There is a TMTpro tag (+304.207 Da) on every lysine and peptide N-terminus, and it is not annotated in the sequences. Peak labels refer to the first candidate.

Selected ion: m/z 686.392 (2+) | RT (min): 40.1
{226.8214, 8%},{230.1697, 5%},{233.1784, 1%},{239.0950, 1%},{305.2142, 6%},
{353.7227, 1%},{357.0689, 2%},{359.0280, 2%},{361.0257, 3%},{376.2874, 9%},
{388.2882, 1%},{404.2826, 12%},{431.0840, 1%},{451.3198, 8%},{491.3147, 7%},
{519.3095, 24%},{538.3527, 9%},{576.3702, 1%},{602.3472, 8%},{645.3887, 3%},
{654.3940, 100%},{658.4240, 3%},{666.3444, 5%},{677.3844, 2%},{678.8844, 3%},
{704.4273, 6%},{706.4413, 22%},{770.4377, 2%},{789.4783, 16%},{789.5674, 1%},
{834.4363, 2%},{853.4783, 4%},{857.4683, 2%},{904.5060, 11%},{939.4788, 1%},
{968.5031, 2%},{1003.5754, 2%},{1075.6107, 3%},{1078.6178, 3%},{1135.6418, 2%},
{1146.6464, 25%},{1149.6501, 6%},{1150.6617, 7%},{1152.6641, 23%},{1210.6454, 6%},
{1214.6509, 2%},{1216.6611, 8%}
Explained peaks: y1 +K = 451.3198, y2 +S = 538.3527, y4 +PA = 706.4413, y4²⁺ = 353.7227, y5 +M[Oxidation] = 853.4783, y6 +D = 968.5031, b1 +V = 404.2826, b2 +D = 519.3095, b3 +M[Oxidation] = 666.3444, b5 +PA = 834.4363, y5-CH4SO = 789.4783, y6-CH4SO = 904.5060, b3-CH4SO = 602.3472, b5-CH4SO = 770.4377, b6-CH4SO = 857.4683, a1 = 376.2874, a2 = 491.3147, parent-CH4SO²⁺ = 654.3940, parent-H2O²⁺ = 677.3844, intact tag = 305.2142
Top hit: VDM[Oxidation]PASK
ID confidence: firm, 99%
Chemical formula: C47[13C]14H104N10[15N]4O18S
Bonds covered: 5 of 6
Precursor neutral mass: 1370.769 Da

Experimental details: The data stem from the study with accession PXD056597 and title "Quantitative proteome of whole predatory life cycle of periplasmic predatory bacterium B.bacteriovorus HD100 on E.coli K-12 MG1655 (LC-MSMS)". Origin (species): Bdellovibrio bacteriovorus HD100. The sample: strain: HD100 and K-12 MG1655; material: cell pellet; genotype: wild type; medium: Ca/HEPES buffer. The peptides come from proteins digested with trypsin. Spectrometer: Orbitrap Fusion Lumos.